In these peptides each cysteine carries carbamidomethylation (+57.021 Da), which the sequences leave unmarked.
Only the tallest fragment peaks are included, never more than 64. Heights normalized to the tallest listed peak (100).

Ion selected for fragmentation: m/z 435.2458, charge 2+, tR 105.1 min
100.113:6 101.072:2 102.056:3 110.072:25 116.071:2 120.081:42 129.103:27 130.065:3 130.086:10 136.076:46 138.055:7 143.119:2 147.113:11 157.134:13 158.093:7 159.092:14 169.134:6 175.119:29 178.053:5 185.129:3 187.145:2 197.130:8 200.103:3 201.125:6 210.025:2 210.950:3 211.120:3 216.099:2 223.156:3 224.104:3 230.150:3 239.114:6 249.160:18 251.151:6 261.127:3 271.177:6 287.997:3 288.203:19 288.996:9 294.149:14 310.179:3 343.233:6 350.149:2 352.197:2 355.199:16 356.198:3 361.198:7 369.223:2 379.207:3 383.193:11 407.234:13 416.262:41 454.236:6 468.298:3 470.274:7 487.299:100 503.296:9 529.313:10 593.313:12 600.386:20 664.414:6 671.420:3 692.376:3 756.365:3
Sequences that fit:
#1 ADPVAQIR - 98%
Elemental formula: C37H64N12O12; Monoisotopic mass: 868.4767 Da; Mass error: +0.4 ppm; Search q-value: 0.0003; From protein: A kinase anchor protein 8-like (Akap8l, A0A494BBL1); Protein positions: 168-175; Taxon: Mus musculus; Measured neutral mass: 868.477 Da; Order not shown by the fragments: A1-V4
Peak annotations:
487.299 y4
416.262 y3
175.119 y1
288.203 y2
355.199 a4
383.193 b4
470.274 y4-NH3
158.093 y1-NH3
271.177 y2-NH3
101.072 imm. Q

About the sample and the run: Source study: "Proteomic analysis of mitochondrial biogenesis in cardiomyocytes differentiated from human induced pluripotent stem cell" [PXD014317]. Species in the dataset: Homo sapiens and Mus musculus. The protease used was trypsin. MS instrument: Q Exactive.